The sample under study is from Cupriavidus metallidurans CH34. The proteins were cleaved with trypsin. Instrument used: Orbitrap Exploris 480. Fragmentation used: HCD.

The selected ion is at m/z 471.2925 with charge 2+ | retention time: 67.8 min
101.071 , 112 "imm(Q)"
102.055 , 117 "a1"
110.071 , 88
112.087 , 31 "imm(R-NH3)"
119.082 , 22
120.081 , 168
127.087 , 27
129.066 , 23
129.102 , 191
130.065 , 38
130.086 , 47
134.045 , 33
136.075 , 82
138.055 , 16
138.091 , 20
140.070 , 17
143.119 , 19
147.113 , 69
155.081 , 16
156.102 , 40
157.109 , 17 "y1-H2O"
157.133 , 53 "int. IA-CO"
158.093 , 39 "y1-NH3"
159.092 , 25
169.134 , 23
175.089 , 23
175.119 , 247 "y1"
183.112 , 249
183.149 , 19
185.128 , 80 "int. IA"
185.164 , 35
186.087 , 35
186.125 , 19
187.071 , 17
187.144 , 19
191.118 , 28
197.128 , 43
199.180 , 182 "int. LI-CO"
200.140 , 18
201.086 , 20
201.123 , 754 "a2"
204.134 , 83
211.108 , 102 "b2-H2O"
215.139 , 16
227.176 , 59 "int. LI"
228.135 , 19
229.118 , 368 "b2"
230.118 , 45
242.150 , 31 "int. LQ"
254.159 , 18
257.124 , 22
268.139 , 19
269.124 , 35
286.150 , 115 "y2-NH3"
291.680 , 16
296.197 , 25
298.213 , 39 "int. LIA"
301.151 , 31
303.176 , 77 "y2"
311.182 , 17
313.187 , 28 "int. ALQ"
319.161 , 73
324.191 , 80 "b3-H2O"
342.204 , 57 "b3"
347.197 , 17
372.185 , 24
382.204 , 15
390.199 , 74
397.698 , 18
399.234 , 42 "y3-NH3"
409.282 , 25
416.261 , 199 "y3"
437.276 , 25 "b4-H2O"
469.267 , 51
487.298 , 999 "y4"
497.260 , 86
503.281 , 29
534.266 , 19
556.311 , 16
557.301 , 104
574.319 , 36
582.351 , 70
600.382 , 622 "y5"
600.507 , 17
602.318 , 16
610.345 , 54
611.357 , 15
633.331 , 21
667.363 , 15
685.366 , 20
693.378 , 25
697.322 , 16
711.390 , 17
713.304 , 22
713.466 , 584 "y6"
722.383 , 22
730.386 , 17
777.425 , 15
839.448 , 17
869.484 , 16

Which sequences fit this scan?
EVLIALQR (99%)

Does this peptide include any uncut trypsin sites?
Count: 0.

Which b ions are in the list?
b2 and b3.